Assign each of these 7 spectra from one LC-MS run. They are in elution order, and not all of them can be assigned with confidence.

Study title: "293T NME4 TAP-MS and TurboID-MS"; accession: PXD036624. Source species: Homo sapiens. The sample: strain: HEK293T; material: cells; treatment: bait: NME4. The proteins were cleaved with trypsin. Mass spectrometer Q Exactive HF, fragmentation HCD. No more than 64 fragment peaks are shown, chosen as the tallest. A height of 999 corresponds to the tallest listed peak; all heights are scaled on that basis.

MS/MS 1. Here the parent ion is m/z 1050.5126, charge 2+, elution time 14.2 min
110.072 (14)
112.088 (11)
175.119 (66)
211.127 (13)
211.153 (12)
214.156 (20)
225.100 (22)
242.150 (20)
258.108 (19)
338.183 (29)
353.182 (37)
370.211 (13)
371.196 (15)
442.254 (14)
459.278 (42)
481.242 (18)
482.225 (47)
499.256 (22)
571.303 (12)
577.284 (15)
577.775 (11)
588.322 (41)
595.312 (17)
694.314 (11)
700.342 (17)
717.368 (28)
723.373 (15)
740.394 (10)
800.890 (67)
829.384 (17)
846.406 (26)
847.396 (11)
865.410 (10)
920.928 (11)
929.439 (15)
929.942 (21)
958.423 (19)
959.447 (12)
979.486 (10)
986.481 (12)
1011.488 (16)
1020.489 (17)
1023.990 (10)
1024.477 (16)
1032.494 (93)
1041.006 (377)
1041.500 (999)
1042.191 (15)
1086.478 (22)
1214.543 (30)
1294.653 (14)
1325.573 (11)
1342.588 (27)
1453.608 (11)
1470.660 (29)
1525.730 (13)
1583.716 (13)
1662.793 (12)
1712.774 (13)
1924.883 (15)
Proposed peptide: QLQELQQQQEEEERQR as its M+1 isotope
Assignment confidence: 99%
Next best: none
Chemical formula: C84H139N29O34
Intensity explained: 83%
Source protein: Nitric oxide-associated protein 1 (NOA1, Q8NC60)
Order not fixed by the main ion series: Q1-L2, L5-Q6, Q7-E10, R14-Q15
Peak identities:
110.072 (14) ?
112.088 (11) immonium R-NH3
175.119 (66) y1
211.127 (13) ?
211.153 (12) ?
214.156 (20) a2
225.100 (22) ?
242.150 (20) b2
258.108 (19) internal-QE
338.183 (29) ?
353.182 (37) b3-NH3
370.211 (13) b3
371.196 (15) ?
442.254 (14) y3-NH3
459.278 (42) y3
481.242 (18) b4-H2O
482.225 (47) b4-NH3
499.256 (22) b4
571.303 (12) ?
577.284 (15) ?
577.775 (11) ?
588.322 (41) y4
595.312 (17) b5-NH3
694.314 (11) ?
700.342 (17) y5-NH3
717.368 (28) y5
723.373 (15) b6-NH3
740.394 (10) b6
800.890 (67) y12²⁺
829.384 (17) y6-NH3
846.406 (26) y6
847.396 (11) ?
865.410 (10) y13²⁺
920.928 (11) y14-NH3²⁺
929.439 (15) y14²⁺
929.942 (21) y14²⁺+i
958.423 (19) y7-NH3
959.447 (12) ?
979.486 (10) b8-NH3
986.481 (12) ?
1011.488 (16) ?
1020.489 (17) ?
1023.990 (10) ?
1024.477 (16) ?
1032.494 (93) ?
1041.006 (377) precursor-H2O²⁺
1041.500 (999) precursor-NH3²⁺
1042.191 (15) ?
1086.478 (22) y8-NH3
1214.543 (30) y9-NH3
1294.653 (14) ?
1325.573 (11) ?
1342.588 (27) y10-NH3
1453.608 (11) ?
1470.660 (29) y11-NH3
1525.730 (13) ?
1583.716 (13) ?
1662.793 (12) ?
1712.774 (13) y13-NH3
1924.883 (15) ?

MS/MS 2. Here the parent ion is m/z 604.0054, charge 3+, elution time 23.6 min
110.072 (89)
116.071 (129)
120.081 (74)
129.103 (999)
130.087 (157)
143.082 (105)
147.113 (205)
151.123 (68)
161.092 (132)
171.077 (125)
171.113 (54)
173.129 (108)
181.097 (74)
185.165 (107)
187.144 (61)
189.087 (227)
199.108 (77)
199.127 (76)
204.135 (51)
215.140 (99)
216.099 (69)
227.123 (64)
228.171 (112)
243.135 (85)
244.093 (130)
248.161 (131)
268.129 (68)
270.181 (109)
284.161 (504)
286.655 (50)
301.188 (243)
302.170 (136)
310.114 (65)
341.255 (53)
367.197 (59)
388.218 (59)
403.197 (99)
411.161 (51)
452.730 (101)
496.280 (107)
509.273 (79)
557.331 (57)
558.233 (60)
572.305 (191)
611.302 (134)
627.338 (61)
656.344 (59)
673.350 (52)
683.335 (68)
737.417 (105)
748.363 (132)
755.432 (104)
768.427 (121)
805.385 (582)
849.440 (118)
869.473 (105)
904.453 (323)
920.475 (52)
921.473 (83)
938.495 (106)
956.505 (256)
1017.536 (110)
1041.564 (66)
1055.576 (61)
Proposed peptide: VKLESPTVST[-18.0106]LTPSSPGK
Assignment confidence: 40%
Next best: VKLESPTVSTLT[-18.0106]PSSPGK (30%); VKLESPTVS[-18.0106]TLTPSSPGK (5%)
Too few site-determining ions to place the modification firmly.
Peak identities for the first candidate:
110.072 (89) ?
116.071 (129) ?
120.081 (74) ?
129.103 (999) y1-H2O
130.087 (157) y1-NH3
143.082 (105) ?
147.113 (205) y1
151.123 (68) ?
161.092 (132) ?
171.077 (125) ?
171.113 (54) ?
173.129 (108) ?
181.097 (74) ?
185.165 (107) ?
187.144 (61) ?
189.087 (227) ?
199.108 (77) ?
199.127 (76) ?
204.135 (51) y2
215.140 (99) ?
216.099 (69) ?
227.123 (64) ?
228.171 (112) b2
243.135 (85) ?
244.093 (130) ?
248.161 (131) ?
268.129 (68) ?
270.181 (109) ?
284.161 (504) y3-NH3
286.655 (50) y6²⁺
301.188 (243) y3
302.170 (136) ?
310.114 (65) ?
341.255 (53) b3
367.197 (59) ?
388.218 (59) y4
403.197 (99) ?
411.161 (51) ?
452.730 (101) ?
496.280 (107) ?
509.273 (79) ?
557.331 (57) b5
558.233 (60) ?
572.305 (191) y6
611.302 (134) ?
627.338 (61) y13²⁺
656.344 (59) ?
673.350 (52) y7
683.335 (68) ?
737.417 (105) b7-H2O
748.363 (132) ?
755.432 (104) b7
768.427 (121) y8-H2O
805.385 (582) ?
849.440 (118) ?
869.473 (105) y9
904.453 (323) ?
920.475 (52) ?
921.473 (83) ?
938.495 (106) y10-H2O
956.505 (256) y10
1017.536 (110) ?
1041.564 (66) ?
1055.576 (61) y11

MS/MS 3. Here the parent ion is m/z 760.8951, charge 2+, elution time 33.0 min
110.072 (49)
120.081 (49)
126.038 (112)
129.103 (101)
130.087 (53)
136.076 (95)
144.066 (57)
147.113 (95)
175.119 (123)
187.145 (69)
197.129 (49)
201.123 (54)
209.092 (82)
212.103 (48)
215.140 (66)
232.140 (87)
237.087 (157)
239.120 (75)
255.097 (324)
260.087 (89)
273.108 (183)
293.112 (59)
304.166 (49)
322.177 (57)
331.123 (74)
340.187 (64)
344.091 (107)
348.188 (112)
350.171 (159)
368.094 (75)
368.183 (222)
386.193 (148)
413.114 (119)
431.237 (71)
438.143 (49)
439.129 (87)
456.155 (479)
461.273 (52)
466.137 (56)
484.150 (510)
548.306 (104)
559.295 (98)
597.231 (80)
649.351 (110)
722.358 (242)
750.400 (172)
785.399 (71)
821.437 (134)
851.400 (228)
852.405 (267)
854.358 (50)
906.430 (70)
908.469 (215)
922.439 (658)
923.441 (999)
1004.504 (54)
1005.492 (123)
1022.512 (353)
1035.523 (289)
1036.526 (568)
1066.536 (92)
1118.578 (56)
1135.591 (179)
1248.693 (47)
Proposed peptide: [+42.0106]-ETLLNSATTSLNSK
Assignment confidence: 80%
Next best: none
Peak identities:
110.072 (49) ?
120.081 (49) ?
126.038 (112) ?
129.103 (101) y1-H2O
130.087 (53) y1-NH3
136.076 (95) ?
144.066 (57) a1
147.113 (95) y1
175.119 (123) ?
187.145 (69) ?
197.129 (49) ?
201.123 (54) ?
209.092 (82) ?
212.103 (48) ?
215.140 (66) ?
232.140 (87) ?
237.087 (157) ?
239.120 (75) ?
255.097 (324) b2-H2O
260.087 (89) ?
273.108 (183) b2
293.112 (59) ?
304.166 (49) ?
322.177 (57) ?
331.123 (74) ?
340.187 (64) ?
344.091 (107) ?
348.188 (112) y3
350.171 (159) ?
368.094 (75) ?
368.183 (222) b3-H2O
386.193 (148) b3
413.114 (119) ?
431.237 (71) ?
438.143 (49) ?
439.129 (87) ?
456.155 (479) ?
461.273 (52) y4
466.137 (56) ?
484.150 (510) ?
548.306 (104) y5
559.295 (98) y11-H2O²⁺
597.231 (80) ?
649.351 (110) y6
722.358 (242) ?
750.400 (172) y7
785.399 (71) ?
821.437 (134) y8
851.400 (228) ?
852.405 (267) ?
854.358 (50) ?
906.430 (70) ?
908.469 (215) y9
922.439 (658) ?
923.441 (999) ?
1004.504 (54) y10-H2O
1005.492 (123) y10-NH3
1022.512 (353) y10
1035.523 (289) ?
1036.526 (568) ?
1066.536 (92) ?
1118.578 (56) y11-NH3
1135.591 (179) y11
1248.693 (47) ?

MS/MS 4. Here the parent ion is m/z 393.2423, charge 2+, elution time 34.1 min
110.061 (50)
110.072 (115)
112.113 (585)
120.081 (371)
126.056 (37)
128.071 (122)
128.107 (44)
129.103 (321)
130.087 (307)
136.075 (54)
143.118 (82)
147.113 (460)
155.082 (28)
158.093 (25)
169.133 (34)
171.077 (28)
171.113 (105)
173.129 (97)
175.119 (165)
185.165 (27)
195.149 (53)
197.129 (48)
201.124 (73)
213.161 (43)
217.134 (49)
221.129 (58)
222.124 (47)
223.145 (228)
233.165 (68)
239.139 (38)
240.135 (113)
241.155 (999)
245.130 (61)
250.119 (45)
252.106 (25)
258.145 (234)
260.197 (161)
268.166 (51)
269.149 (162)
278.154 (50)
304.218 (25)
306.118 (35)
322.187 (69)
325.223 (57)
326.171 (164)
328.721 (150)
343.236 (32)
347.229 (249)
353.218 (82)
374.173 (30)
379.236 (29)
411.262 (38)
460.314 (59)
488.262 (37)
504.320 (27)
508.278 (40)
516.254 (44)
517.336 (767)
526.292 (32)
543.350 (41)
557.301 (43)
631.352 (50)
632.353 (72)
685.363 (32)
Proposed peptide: [+26.0157]-ELGISIK
Assignment confidence: 85%
Next best: none
Intensity explained: 58%
Order not fixed by the main ion series: E1-L2
Peak identities:
110.061 (50) ?
110.072 (115) ?
112.113 (585) ?
120.081 (371) ?
126.056 (37) ?
128.071 (122) a1
128.107 (44) ?
129.103 (321) y1-H2O
130.087 (307) y1-NH3
136.075 (54) ?
143.118 (82) internal-LG-CO
147.113 (460) y1
155.082 (28) ?
158.093 (25) ?
169.133 (34) ?
171.077 (28) ?
171.113 (105) internal-LG
173.129 (97) internal-IS-CO
175.119 (165) ?
185.165 (27) ?
195.149 (53) ?
197.129 (48) ?
201.124 (73) internal-IS
213.161 (43) ?
217.134 (49) ?
221.129 (58) ?
222.124 (47) ?
223.145 (228) ?
233.165 (68) ?
239.139 (38) ?
240.135 (113) internal-GIS-H2O
241.155 (999) a2
245.130 (61) ?
250.119 (45) ?
252.106 (25) ?
258.145 (234) internal-GIS
260.197 (161) y2
268.166 (51) ?
269.149 (162) b2
278.154 (50) ?
304.218 (25) ?
306.118 (35) ?
322.187 (69) ?
325.223 (57) ?
326.171 (164) b3
328.721 (150) ?
343.236 (32) ?
347.229 (249) y3
353.218 (82) ?
374.173 (30) ?
379.236 (29) ?
411.262 (38) ?
460.314 (59) y4
488.262 (37) ?
504.320 (27) ?
508.278 (40) b5-H2O
516.254 (44) ?
517.336 (767) y5
526.292 (32) b5
543.350 (41) ?
557.301 (43) ?
631.352 (50) ?
632.353 (72) ?
685.363 (32) ?

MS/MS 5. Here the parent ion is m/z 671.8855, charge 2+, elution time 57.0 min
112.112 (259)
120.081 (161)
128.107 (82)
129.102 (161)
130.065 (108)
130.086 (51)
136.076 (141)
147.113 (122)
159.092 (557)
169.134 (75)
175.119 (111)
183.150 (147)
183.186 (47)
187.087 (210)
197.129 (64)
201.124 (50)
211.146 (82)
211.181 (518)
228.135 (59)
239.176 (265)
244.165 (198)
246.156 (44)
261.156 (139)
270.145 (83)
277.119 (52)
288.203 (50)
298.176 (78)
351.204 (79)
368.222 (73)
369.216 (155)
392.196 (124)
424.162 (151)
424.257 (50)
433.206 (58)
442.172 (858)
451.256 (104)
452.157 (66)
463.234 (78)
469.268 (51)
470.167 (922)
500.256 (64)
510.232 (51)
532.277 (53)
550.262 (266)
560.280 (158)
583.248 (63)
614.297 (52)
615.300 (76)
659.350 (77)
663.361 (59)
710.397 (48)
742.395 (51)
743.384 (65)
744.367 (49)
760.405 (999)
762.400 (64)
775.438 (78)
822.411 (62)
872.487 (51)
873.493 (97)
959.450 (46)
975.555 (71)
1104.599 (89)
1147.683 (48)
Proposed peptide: [+26.0157]-VLETVGVFEVPK
Assignment confidence: 70%
Next best: none
Peak identities:
112.112 (259) ?
120.081 (161) immonium F
128.107 (82) ?
129.102 (161) y1-H2O
130.065 (108) ?
130.086 (51) y1-NH3
136.076 (141) ?
147.113 (122) y1
159.092 (557) ?
169.134 (75) ?
175.119 (111) ?
183.150 (147) ?
183.186 (47) ?
187.087 (210) ?
197.129 (64) ?
201.124 (50) ?
211.146 (82) ?
211.181 (518) a2
228.135 (59) ?
239.176 (265) b2
244.165 (198) y2
246.156 (44) ?
261.156 (139) ?
270.145 (83) ?
277.119 (52) ?
288.203 (50) ?
298.176 (78) ?
351.204 (79) ?
368.222 (73) b3
369.216 (155) ?
392.196 (124) ?
424.162 (151) ?
424.257 (50) ?
433.206 (58) ?
442.172 (858) ?
451.256 (104) b4-H2O
452.157 (66) ?
463.234 (78) ?
469.268 (51) b4
470.167 (922) ?
500.256 (64) ?
510.232 (51) ?
532.277 (53) ?
550.262 (266) ?
560.280 (158) ?
583.248 (63) ?
614.297 (52) ?
615.300 (76) ?
659.350 (77) ?
663.361 (59) ?
710.397 (48) ?
742.395 (51) ?
743.384 (65) ?
744.367 (49) ?
760.405 (999) ?
762.400 (64) ?
775.438 (78) y7
822.411 (62) ?
872.487 (51) ?
873.493 (97) ?
959.450 (46) ?
975.555 (71) y9
1104.599 (89) y10
1147.683 (48) ?

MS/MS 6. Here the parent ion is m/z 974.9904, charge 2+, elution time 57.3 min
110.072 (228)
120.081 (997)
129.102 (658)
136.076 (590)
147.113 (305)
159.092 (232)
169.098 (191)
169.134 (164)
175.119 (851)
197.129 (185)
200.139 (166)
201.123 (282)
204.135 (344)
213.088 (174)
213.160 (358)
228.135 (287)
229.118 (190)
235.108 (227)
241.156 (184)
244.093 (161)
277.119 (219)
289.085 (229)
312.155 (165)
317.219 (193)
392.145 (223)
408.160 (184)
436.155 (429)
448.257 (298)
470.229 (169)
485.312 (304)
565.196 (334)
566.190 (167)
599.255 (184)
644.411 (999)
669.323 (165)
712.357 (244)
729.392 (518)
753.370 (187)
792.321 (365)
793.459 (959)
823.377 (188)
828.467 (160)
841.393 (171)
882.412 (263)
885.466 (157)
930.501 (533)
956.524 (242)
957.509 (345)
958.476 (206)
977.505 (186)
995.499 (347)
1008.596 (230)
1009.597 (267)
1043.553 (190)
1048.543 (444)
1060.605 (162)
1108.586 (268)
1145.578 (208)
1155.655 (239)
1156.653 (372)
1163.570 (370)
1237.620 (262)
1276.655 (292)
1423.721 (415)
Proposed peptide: [+26.0157]-TLNDELEIIEGMKFDR
Assignment confidence: 65%
Next best: none
Peak identities:
110.072 (228) ?
120.081 (997) immonium F
129.102 (658) ?
136.076 (590) ?
147.113 (305) ?
159.092 (232) ?
169.098 (191) ?
169.134 (164) ?
175.119 (851) y1
197.129 (185) ?
200.139 (166) ?
201.123 (282) ?
204.135 (344) ?
213.088 (174) ?
213.160 (358) a2
228.135 (287) ?
229.118 (190) ?
235.108 (227) ?
241.156 (184) b2
244.093 (161) ?
277.119 (219) ?
289.085 (229) ?
312.155 (165) ?
317.219 (193) ?
392.145 (223) ?
408.160 (184) ?
436.155 (429) ?
448.257 (298) ?
470.229 (169) b4
485.312 (304) ?
565.196 (334) ?
566.190 (167) ?
599.255 (184) ?
644.411 (999) ?
669.323 (165) ?
712.357 (244) b6
729.392 (518) ?
753.370 (187) y6
792.321 (365) ?
793.459 (959) ?
823.377 (188) b7-H2O
828.467 (160) ?
841.393 (171) b7
882.412 (263) y7
885.466 (157) ?
930.501 (533) ?
956.524 (242) ?
957.509 (345) ?
958.476 (206) ?
977.505 (186) y8-H2O
995.499 (347) y8
1008.596 (230) ?
1009.597 (267) ?
1043.553 (190) ?
1048.543 (444) ?
1060.605 (162) ?
1108.586 (268) y9
1145.578 (208) ?
1155.655 (239) ?
1156.653 (372) ?
1163.570 (370) ?
1237.620 (262) y10
1276.655 (292) ?
1423.721 (415) ?

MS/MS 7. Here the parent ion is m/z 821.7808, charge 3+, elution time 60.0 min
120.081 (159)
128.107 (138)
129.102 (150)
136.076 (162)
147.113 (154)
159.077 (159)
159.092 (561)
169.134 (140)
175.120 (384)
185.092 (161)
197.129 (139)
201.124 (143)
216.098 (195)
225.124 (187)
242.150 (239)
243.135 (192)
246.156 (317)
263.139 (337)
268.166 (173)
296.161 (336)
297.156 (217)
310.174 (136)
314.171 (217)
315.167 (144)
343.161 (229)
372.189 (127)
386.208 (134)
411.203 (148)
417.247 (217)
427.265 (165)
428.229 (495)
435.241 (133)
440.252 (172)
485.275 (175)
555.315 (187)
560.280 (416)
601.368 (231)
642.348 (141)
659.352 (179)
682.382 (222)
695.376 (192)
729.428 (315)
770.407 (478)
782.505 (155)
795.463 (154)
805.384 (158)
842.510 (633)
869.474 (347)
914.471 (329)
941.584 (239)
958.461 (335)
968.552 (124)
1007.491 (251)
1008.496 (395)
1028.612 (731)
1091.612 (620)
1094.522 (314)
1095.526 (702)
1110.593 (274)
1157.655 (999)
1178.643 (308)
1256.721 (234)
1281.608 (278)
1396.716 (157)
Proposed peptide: [+42.0106]-ISALQSAGVVVSMSPAQLGTTIYK
Assignment confidence: 85%
Next best: none
Chemical formula: C109H183N27O35S
Intensity explained: 30%
Source protein: Succinate--CoA ligase [ADP/GDP-forming] subunit alpha, mitochondrial (SUCLG1, P53597)
Order not fixed by the main ion series: I1-S2, L4-Q5, A7-G8, S12-M13, P15-Q17, G19-I22
Peak identities:
120.081 (159) ?
128.107 (138) a1
129.102 (150) y1-H2O
136.076 (162) immonium Y
147.113 (154) y1
159.077 (159) ?
159.092 (561) ?
169.134 (140) ?
175.120 (384) ?
185.092 (161) ?
197.129 (139) ?
201.124 (143) ?
216.098 (195) internal-SAG
225.124 (187) b2-H2O
242.150 (239) ?
243.135 (192) b2
246.156 (317) ?
263.139 (337) ?
268.166 (173) ?
296.161 (336) b3-H2O
297.156 (217) internal-PAQ
310.174 (136) y2
314.171 (217) b3
315.167 (144) internal-SAGV
343.161 (229) ?
372.189 (127) ?
386.208 (134) ?
411.203 (148) ?
417.247 (217) ?
427.265 (165) ?
428.229 (495) ?
435.241 (133) ?
440.252 (172) ?
485.275 (175) ?
555.315 (187) b5
560.280 (416) ?
601.368 (231) ?
642.348 (141) b6
659.352 (179) ?
682.382 (222) y6
695.376 (192) b7-H2O
729.428 (315) ?
770.407 (478) b8
782.505 (155) ?
795.463 (154) y7
805.384 (158) ?
842.510 (633) ?
869.474 (347) b9
914.471 (329) ?
941.584 (239) ?
958.461 (335) ?
968.552 (124) b10
1007.491 (251) ?
1008.496 (395) ?
1028.612 (731) ?
1091.612 (620) y10
1094.522 (314) ?
1095.526 (702) ?
1110.593 (274) ?
1157.655 (999) ?
1178.643 (308) y11
1256.721 (234) ?
1281.608 (278) ?
1396.716 (157) y13